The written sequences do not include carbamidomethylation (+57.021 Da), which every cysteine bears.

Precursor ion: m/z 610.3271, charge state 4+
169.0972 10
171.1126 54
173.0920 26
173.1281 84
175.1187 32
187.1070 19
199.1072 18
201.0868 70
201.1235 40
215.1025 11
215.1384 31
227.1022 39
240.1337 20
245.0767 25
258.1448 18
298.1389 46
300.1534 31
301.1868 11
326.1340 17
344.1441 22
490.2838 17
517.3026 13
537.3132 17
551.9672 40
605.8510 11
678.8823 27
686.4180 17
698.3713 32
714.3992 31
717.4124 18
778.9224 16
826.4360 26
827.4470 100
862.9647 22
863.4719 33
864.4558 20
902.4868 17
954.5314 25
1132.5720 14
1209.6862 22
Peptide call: GISLEDVAPEAFAALKQHAALMR [99%]
Mods: none
Precursor mass error: +0.2 ppm
Share of listed intensity explained: 83%
Bonds covered: 13 of 22
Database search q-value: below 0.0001
From protein: Pyruvate, phosphate dikinase (ppdK, Q5LTQ4)
Protein's organism: Ruegeria pomeroyi
Matched peaks:
169.0972 10 int(AP)
171.1126 54 b2
173.0920 26 int(EA-CO)
173.1281 84 int(IS-CO)
175.1187 32 y1
187.1070 19 int(DV-CO)
199.1072 18 int(PE-CO)
201.0868 70 int(EA)
201.1235 40 int(IS)
215.1025 11 int(DV)
215.1384 31 n/a
227.1022 39 int(PE)
240.1337 20 b3-H2O
245.0767 25 int(ED)
258.1448 18 b3
298.1389 46 int(APE)
300.1534 31 n/a
301.1868 11 n/a
326.1340 17 int(EDV-H2O)
344.1441 22 int(EDV)
490.2838 17 y4
517.3026 13 n/a
537.3132 17 n/a
551.9672 40 y15^3
605.8510 11 n/a
678.8823 27 y12^2
686.4180 17 n/a
698.3713 32 y6
714.3992 31 y13^2
717.4124 18 n/a
778.9224 16 y14^2
826.4360 26 y7
827.4470 100 y15^2
862.9647 22 y16^2
863.4719 33 y16^2 iso1
864.4558 20 n/a
902.4868 17 n/a
954.5314 25 y8
1132.5720 14 n/a
1209.6862 22 y11

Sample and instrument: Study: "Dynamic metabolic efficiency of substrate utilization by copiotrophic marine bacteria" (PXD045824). Species listed for the study: Alteromonas macleodii and Ruegeria pomeroyi DSS-3. Recorded for this sample: strain: DSS-3; material: cells; medium: glucose + acetate. The protease here was trypsin. Which instrument? Orbitrap Fusion.